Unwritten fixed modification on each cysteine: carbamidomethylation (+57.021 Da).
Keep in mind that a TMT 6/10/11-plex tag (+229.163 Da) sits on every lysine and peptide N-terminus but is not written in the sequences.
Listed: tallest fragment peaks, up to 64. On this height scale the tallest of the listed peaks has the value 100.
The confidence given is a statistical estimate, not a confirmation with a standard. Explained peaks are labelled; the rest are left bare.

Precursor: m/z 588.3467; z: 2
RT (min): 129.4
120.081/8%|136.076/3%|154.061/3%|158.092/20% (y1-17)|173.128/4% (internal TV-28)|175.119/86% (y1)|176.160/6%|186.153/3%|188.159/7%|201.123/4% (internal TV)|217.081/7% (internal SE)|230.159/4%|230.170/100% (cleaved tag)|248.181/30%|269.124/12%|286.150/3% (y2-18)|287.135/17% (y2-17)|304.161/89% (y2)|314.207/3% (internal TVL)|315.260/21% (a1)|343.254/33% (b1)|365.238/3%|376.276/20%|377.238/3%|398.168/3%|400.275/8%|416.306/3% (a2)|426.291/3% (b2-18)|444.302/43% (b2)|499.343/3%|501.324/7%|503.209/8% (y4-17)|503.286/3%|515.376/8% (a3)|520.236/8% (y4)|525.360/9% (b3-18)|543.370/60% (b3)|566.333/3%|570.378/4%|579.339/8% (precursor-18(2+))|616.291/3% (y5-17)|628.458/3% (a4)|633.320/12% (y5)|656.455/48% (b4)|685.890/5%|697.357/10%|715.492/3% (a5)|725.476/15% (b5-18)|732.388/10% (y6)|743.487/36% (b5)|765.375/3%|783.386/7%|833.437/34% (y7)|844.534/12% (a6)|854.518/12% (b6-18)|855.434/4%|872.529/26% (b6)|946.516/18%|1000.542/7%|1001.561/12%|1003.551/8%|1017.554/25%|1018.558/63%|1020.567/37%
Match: LTVLSEER (0.99)
PTMs: only the fixed ones; Formula: C48[13C]4H91N12[15N]O17; Share of listed intensity explained: 70%; Bonds covered: 7 of 7; Precursor neutral mass: 1174.679 Da; Residues whose order the peaks leave open: none

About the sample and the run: The sample derives from Homo sapiens. Sample conditions: material: lung tissue; clinical group: never-smoker lung adenocarcinoma without EGFR or ALK alteration; extract: tryptic peptides, high-pH reversed-phase fraction, global proteome; fraction: 21. The sample was digested using trypsin. Recorded with HCD fragmentation (instrument: Q Exactive).